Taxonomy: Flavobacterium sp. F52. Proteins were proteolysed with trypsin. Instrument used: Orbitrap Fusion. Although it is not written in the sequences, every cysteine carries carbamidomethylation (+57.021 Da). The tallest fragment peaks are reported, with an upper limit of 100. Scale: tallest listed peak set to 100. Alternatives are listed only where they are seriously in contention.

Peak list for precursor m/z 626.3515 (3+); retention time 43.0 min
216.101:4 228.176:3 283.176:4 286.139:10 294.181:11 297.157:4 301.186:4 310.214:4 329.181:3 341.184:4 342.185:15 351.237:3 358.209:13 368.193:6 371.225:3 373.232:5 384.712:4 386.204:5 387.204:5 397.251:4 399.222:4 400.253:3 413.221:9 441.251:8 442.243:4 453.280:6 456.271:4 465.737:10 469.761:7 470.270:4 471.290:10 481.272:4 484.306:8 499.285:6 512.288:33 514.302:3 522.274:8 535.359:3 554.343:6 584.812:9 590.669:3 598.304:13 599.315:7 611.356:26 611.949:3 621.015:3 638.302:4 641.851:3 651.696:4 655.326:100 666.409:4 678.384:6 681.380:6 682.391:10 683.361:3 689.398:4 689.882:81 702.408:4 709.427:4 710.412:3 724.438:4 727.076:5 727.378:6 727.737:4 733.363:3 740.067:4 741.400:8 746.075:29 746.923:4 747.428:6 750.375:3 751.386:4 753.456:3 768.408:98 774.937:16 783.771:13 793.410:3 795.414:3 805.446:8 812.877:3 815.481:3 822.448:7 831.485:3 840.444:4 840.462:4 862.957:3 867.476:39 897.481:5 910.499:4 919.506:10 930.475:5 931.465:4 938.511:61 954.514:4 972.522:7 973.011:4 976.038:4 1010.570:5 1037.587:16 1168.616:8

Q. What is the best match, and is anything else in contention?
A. AGSLGLPLMVAVIGGQTHR 0.99

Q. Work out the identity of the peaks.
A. 216.101: b3, 301.186: a4, 329.181: b4, 342.185: int(PLM), 358.209: a5, 368.193: b5-H2O, 371.225: int(SLGL), 384.712: y7(2+), 386.204: b5, 413.221: y3, 441.251: int(PLMV), 469.761: y9(2+), 471.290: a6, 481.272: b6-H2O, 499.285: b6, 512.288: int(PLMVA), 584.812: y11(2+), 598.304: y5, 611.356: int(PLMVAV), 638.302: y6-NH3, 655.326: y6, 681.380: y13-NH3(2+), 689.882: y13(2+), 709.427: b8, 751.386: y7-NH3, 768.408: y7, 774.937: y15(2+), 822.448: b9-H2O, 831.485: y16(2+), 840.462: b9, 867.476: y8, 938.511: y9, 1010.570: b11, 1037.587: y10, 1168.616: y11

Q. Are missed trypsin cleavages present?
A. Zero missed sites.